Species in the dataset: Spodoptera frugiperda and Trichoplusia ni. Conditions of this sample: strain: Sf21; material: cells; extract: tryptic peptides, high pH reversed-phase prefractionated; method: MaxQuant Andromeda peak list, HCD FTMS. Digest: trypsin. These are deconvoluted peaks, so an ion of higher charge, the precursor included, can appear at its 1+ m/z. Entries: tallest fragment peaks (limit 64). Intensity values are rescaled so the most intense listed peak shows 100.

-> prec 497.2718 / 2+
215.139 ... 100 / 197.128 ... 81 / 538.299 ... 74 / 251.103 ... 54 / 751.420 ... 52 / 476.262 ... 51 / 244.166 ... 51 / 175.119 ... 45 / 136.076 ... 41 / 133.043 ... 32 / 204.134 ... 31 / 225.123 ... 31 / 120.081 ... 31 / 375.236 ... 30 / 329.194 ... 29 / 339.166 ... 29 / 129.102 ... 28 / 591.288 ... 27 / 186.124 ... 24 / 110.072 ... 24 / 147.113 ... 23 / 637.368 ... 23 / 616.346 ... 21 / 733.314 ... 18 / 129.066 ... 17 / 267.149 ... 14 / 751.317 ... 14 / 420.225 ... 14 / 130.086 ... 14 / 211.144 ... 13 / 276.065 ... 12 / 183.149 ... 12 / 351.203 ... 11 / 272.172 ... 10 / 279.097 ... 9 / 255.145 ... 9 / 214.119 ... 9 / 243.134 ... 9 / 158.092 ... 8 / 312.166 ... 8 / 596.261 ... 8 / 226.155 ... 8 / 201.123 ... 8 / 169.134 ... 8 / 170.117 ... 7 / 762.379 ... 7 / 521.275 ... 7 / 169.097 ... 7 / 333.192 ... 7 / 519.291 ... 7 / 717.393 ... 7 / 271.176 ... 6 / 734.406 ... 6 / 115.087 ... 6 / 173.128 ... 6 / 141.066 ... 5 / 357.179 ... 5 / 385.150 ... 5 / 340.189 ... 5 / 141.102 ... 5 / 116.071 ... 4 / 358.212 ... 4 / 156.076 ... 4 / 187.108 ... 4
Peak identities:
215.139  a2
538.299  y4
175.119  y1
136.076  immonium Y
225.123  b2-H2O
375.236  y3
339.166  b3-H2O
637.368  y5
243.134  b2
158.092  y1-NH3
521.275  y4-NH3
271.176  y2-NH3
357.179  b3
358.212  y3-NH3
Assignment: EINVYSLR [probable]
Mods: none
Matched intensity: 32%
Bonds covered: 5 of 7
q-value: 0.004
Residues the ladder does not order: E1-I2, S6-L7